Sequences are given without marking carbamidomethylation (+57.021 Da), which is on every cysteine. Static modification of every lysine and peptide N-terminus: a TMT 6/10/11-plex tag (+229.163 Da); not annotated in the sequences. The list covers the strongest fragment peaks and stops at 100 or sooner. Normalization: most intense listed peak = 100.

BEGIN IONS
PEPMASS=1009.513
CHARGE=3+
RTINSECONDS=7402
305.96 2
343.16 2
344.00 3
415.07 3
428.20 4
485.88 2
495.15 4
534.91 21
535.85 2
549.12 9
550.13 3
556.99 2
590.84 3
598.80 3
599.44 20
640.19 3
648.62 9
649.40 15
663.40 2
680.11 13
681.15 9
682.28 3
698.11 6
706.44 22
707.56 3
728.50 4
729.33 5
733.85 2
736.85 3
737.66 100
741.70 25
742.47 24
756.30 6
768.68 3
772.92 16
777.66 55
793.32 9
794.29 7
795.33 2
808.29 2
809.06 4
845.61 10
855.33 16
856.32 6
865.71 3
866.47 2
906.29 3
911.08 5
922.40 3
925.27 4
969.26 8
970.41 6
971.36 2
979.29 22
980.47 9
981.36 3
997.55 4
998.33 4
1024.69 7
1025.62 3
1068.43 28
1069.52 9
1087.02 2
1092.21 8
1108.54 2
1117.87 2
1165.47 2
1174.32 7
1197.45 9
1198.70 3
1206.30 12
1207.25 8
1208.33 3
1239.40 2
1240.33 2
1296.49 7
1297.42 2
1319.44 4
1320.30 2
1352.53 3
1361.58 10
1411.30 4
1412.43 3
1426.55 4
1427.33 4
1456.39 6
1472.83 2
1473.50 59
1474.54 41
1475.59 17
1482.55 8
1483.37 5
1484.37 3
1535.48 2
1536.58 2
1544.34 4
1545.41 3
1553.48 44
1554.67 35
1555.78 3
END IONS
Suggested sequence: QLGNNVNVEVDAAPGLNLGEIMNEMR - 0.99
PTMs: only the fixed ones
Calculated monoisotopic mass: 3025.5164 Da
Share of listed intensity explained: 70%
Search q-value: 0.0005
Neutral mass: 3025.517 Da
Residues the ladder does not order: Q1-N5, P14-G15, N17-L18, G19-E20, N23-E24
Peak annotations: 305.96 = y2, 534.91 = b8 2+, 549.12 = y4, 550.13 = y4 isotope, 599.44 = b9 2+, 680.11 = y5, 706.44 = b11 2+, 737.66 = y13 2+, 741.70 = b12 2+, 756.30 = b5, 772.92 = y14 2+, 777.66 = b13 2+, 793.32 = y6, 855.33 = b6, 856.32 = b6 isotope, 865.71 = y16 2+, 969.26 = b7, 970.41 = b7 isotope, 979.29 = y8, 980.47 = y8 isotope, 1068.43 = b8, 1069.52 = b8 isotope, 1197.45 = b9, 1206.30 = y10, 1207.25 = y10 isotope, 1319.44 = y11, 1320.30 = y11 isotope, 1361.58 = b24 2+, 1426.55 = b25 2+, 1473.50 = y13, 1474.54 = y13 isotope, 1482.55 = b12, 1483.37 = b12 isotope, 1553.48 = b13, 1554.67 = b13 isotope

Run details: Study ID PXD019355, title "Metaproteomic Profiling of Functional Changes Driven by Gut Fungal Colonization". The material is from Mus musculus. Jejunal tissue lysed by bead-beating, trypsin digested, TMT 6-plex labelled, C18 nanoLC 120 min gradient, Orbitrap Fusion Lumos with MS2 and MS3 (SPS) acquisition. The protein sample was treated with trypsin for digestion. Measured on Orbitrap Fusion Lumos (CID). MS2 resolution: low (0.5 m/z tolerance).